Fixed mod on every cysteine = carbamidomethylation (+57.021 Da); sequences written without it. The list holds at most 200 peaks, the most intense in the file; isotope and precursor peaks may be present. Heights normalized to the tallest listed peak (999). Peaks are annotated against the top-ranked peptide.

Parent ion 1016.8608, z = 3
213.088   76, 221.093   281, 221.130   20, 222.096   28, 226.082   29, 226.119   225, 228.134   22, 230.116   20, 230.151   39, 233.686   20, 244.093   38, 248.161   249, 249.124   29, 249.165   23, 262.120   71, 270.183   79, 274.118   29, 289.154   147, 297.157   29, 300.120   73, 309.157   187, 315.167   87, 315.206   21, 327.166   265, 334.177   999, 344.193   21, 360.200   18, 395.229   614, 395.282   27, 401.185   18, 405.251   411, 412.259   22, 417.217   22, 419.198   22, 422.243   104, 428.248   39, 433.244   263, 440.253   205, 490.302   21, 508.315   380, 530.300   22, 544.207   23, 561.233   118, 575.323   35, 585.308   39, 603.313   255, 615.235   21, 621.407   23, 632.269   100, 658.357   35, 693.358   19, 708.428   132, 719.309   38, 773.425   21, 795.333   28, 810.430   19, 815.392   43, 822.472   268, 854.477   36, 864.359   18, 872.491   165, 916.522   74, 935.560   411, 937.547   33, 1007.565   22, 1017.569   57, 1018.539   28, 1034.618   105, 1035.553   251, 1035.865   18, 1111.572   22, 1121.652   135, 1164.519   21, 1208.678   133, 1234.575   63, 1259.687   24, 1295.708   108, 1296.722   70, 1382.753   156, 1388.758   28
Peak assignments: 334.177 (b3) | 395.229 (y3) | 405.251 (a4) | 935.560 (y8) | 508.315 (y4) | 221.093 (b2) | 822.472 (y7) | 327.166 (int. PQT) | 433.244 (b4) | 603.313 (int. PQTLY) | 1035.553 (b9) | 248.161 (y2) | 226.119 (int. PQ) | 440.253 (int. PQTL) | 309.157 (int. PQT-H2O) | 872.491 (b8) | 1382.753 (y13) | 1121.652 (y10) | 1208.678 (y11) | 708.428 (y6) | 561.233 (int. PDSFN) | 1295.708 (y12) | 1034.618 (y9) | 632.269 (int. PDSFNA) | 315.167 (int. LNS) | 270.183 (int. GLV) | 213.088 (int. PD) | 300.120 (int. PDS) | 262.120 (int. FN) | 1296.722 (y12 isotope) | 428.248 (int. LNSI) | 230.151 (y2-H2O) | 854.477 (b8-H2O) | 658.357 (b6) | 249.124 (int. FT) | 297.157 (int. LNS-H2O) | 222.096 (b2 isotope) | 1018.539 (b9-NH3) | 249.165 (y2 isotope) | 621.407 (y5) | 228.134 (int. LN) | 530.300 (b5) | 490.302 (y4-H2O) | 221.130 (int. FT-CO) | 230.116 (int. QT)
Interpretation: YGLVPQTLYPDSFNASSSSVLNSIIFTK, probability 0.99
Modifications: none
Molecular formula: C140H214N32O44
Theoretical neutral mass: 3047.5492 Da
Precursor error: +3.7 ppm
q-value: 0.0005

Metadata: Taxonomy: Sordaria macrospora. Sample conditions: material: mycelium, biotin affinity-enriched proteins; medium: Biomalt maize medium. The enzyme used for digestion was trypsin. Acquisition was done on Q Exactive HF. Fragments with a clear isotope pattern were recalculated as singly charged ions.